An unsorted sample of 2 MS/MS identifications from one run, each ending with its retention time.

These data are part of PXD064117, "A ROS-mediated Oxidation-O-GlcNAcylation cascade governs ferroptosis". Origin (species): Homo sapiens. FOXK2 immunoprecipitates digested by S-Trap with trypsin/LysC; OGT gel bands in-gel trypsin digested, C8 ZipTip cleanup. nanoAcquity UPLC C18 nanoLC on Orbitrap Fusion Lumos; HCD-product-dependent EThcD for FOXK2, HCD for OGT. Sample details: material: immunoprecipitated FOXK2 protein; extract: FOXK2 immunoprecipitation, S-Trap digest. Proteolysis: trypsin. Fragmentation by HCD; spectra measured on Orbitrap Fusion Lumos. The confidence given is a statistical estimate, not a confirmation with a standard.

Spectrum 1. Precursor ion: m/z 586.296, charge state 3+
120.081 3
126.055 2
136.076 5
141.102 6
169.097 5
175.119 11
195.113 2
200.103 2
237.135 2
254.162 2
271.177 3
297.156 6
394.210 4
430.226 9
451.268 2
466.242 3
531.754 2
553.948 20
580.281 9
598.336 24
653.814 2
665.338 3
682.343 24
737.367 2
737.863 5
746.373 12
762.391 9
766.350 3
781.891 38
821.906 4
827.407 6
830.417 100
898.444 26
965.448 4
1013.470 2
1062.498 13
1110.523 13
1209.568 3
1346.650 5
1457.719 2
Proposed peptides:
1. PPAQPRPDAGGDFYLR: 99%
Peak identities: y1 = 175.119 | y3 = 451.268 | y4 = 598.336 | y7 = 827.407 | y8 = 898.444 | y9 = 1013.470 | y10 = 1110.523 | y12++ = 682.343 | y13++ = 746.373 | y14++ = 781.891 | y15++ = 830.417 | y15+++ = 553.948 | b2 = 195.113 | b4 = 394.210 | b8++ = 430.226 | b12++ = 580.281 | b13++ = 653.814 | y2-NH3 = 271.177 | y12-NH3 = 1346.650 | y13-H2O++ = 737.367 | y13-NH3++ = 737.863 | y15-NH3++ = 821.906 | internal-PA-CO = 141.102 | internal-PA = 169.097 | internal-AQ = 200.103 | internal-PR = 254.162 | internal-PAQ = 297.156 | internal-PRPD = 466.242 | immonium F = 120.081 | immonium Y = 136.076
Eluted at 60.9 min

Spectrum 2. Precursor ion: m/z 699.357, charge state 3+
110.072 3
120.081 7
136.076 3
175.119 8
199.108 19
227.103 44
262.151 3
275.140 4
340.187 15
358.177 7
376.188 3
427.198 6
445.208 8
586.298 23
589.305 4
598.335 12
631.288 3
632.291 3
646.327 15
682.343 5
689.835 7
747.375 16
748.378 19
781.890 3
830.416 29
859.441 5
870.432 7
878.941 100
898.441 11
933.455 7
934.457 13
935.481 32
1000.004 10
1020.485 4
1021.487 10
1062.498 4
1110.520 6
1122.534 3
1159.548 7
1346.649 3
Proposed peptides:
1. PELPPAQPRPDAGGDFYLR: 99%
Peak identities: y1 = 175.119 | y4 = 598.335 | y8 = 898.441 | y10 = 1110.520 | y12++ = 682.343 | y14++ = 781.890 | y15++ = 830.416 | y16++ = 878.941 | y16+++ = 586.298 | y17++ = 935.481 | y18++ = 1000.004 | b2 = 227.103 | b3 = 340.187 | y12-NH3 = 1346.649 | y16-NH3++ = 870.432 | a2 = 199.108 | immonium F = 120.081 | immonium Y = 136.076
Eluted at 60.0 min